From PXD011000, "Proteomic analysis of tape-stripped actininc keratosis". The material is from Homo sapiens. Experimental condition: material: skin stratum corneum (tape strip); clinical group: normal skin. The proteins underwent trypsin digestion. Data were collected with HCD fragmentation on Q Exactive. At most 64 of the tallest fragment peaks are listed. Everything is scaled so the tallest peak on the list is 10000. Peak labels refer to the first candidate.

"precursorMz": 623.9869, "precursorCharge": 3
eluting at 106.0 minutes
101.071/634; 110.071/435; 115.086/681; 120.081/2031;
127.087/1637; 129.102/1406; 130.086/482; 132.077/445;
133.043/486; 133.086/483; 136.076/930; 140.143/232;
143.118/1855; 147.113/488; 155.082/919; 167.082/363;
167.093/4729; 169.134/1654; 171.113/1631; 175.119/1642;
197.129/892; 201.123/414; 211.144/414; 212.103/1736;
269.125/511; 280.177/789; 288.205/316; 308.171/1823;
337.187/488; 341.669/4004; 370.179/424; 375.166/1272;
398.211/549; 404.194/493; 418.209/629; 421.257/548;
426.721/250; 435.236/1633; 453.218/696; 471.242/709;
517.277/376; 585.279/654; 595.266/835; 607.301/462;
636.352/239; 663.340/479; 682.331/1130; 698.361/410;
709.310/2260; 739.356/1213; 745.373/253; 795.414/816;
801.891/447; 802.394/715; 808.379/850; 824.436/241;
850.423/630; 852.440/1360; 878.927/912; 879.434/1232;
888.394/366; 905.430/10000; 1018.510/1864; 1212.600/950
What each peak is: 110.071 is Imm-H; 127.087 is internal GP-CO; 133.043 is Imm-C(cam); 136.076 is Imm-Y; 143.118 is a2; 155.082 is internal GP; 169.134 is internal PV-CO; 171.113 is b2; 175.119 is y1; 197.129 is internal PV; 211.144 is internal IP; 212.103 is internal PN; 269.125 is internal GPN; 280.177 is internal LH[+57.0215]-CO; 308.171 is internal LH[+57.0215]; 375.166 is internal PNY; 418.209 is y3-NH3; 421.257 is internal LH[+57.0215]I; 426.721 is b7^2; 435.236 is y3; 453.218 is y7^2; 585.279 is internal NYLH[+57.0215]; 595.266 is y4; 663.340 is y10^2; 682.331 is internal PNYLH[+57.0215]; 709.310 is y5; 795.414 is internal PNYLH[+57.0215]I; 801.891 is y12^2; 802.394 is y12^2+i; 808.379 is y6; 824.436 is a7; 850.423 is y13^2; 852.440 is b7; 878.927 is y14^2; 879.434 is y14^2+i; 888.394 is y7-NH3; 905.430 is y7; 1018.510 is y8; 1212.600 is y9
Candidate: LGPNYLH[+57.0215]IPVNC[+57.0215]PYR (90%)
Modified residues: carbamidomethylation on H7 and carbamidomethylation on C12
Elemental formula: C85H128N24O22S
Monoisotopic mass: 1868.9356 Da
Error: +1.8 ppm
Explained intensity: 68%
Bond coverage: 12 of 14
Neutral mass: 1868.939 Da
Order not fixed by the main ion series: N4-Y5, P13-Y14